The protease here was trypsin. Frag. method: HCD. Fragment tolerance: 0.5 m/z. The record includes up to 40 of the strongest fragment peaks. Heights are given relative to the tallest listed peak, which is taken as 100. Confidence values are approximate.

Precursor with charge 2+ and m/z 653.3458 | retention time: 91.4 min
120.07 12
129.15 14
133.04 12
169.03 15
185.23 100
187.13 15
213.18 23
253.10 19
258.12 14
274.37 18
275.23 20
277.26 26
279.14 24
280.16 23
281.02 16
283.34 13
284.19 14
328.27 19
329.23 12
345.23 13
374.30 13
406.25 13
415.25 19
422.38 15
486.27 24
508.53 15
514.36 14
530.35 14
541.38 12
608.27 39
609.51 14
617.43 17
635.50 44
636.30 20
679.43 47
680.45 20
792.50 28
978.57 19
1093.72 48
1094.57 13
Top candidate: IVDWLAGEFQK, confident, 99%
Molecular formula: C62H92N14O17; Protein's organism: Deinococcus radiodurans; Precursor neutral mass: 1304.677 Da
Marked peaks: 120.07: immonium F | 129.15: y1-H2O+ | 185.23: a2+ | 213.18: b2+ | 258.12: y2-NH3+ | 275.23: y2+ | 328.27: b3+ | 422.38: y3+ | 486.27: a4+ | 514.36: b4+ | 608.27: y5+ | 679.43: y6+ | 792.50: y7+ | 978.57: y8+ | 1093.72: y9+ | 1094.57: y9+ 13C